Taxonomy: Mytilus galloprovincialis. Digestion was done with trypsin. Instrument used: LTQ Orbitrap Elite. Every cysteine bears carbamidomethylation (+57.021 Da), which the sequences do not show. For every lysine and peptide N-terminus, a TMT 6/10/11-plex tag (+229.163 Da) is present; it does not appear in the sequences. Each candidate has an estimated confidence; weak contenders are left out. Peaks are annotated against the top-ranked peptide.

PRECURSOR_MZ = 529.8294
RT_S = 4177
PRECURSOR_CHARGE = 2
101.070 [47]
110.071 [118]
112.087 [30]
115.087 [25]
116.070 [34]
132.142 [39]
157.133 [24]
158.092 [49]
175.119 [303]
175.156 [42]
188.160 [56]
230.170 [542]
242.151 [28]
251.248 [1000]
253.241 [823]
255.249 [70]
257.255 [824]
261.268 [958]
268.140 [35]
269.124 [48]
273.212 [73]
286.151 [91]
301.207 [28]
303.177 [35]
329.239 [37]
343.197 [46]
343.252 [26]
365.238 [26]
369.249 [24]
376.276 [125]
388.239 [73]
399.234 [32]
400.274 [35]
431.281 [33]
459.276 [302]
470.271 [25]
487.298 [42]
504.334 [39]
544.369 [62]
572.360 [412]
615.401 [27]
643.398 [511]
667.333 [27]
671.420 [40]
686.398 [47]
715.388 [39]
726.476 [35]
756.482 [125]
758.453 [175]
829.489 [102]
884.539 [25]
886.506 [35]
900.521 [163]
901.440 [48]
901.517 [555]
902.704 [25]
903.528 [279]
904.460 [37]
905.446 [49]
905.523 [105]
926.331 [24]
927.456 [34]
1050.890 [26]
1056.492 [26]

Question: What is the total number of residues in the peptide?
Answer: 8 residues.

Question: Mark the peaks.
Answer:
- imm Q, 101.070
- imm R-NH3, 112.087
- y1-NH3, 158.092
- y1, 175.119
- intact tag, 230.170
- a1, 273.212
- y2-NH3, 286.151
- b1, 301.207
- y2, 303.177
- internal SAIA, 343.197
- internal AIAL, 369.249
- b2, 388.239
- y3-NH3, 399.234
- a3, 431.281
- b3, 459.276
- y4-NH3, 470.271
- y4, 487.298
- a4, 544.369
- b4, 572.360
- a5, 615.401
- b5, 643.398
- y6, 671.420
- b6, 756.482
- y7, 758.453
- b7, 884.539

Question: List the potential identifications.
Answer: ASAIALQR [very strong, 99%]

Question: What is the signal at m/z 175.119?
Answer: The ion y1 accounts for m/z 175.119: the last residue (R), charge 1+.

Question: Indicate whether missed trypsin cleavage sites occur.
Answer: No site was missed.

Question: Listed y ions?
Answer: y1, y2, y4, y6 and y7.

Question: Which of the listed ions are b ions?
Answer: b1, b2, b3, b4, b5, b6 and b7.